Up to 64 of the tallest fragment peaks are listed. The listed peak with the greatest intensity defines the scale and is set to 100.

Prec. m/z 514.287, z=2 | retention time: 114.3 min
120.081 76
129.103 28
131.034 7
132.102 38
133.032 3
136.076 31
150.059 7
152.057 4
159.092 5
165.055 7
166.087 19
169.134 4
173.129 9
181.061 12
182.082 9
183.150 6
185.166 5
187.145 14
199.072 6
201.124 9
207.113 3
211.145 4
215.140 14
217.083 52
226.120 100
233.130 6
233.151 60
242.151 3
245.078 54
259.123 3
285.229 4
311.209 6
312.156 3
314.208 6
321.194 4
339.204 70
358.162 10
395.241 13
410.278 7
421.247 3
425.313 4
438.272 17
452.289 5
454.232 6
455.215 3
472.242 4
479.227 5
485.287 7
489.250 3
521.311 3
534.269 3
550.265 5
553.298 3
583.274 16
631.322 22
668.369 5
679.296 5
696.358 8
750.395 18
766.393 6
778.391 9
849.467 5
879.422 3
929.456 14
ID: DELPQLVTL
Probability correct: 99%
Alternatives: n/a
Modifications: none
Formula: C46H78N10O16
Share of listed intensity explained: 40%
Cleavages seen: 7 of 8
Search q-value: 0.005
Taxon: Homo sapiens
Observed mass: 1026.559 Da
Residues the ladder does not order: D1-E2
Ion assignments: y1 (132.102), y2-H2O (215.140), a2 (217.083), y2 (233.151), b2 (245.078), y3-H2O (314.208), LPQ internal (339.204), b3 (358.162), PQLV internal (438.272), LPQL internal (452.289), b4 (455.215), b5 (583.274), a6 (668.369), b6 (696.358)

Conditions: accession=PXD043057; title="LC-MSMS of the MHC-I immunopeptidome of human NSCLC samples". The biological material was derived from Homo sapiens. The sample: material: lung tumor tissue; clinical group: non-small cell lung carcinoma; extract: MHC class I immunoprecipitation (W6/32), eluted peptides. Protease digestion: not performed. Measurements were performed with orbitrap as the instrument.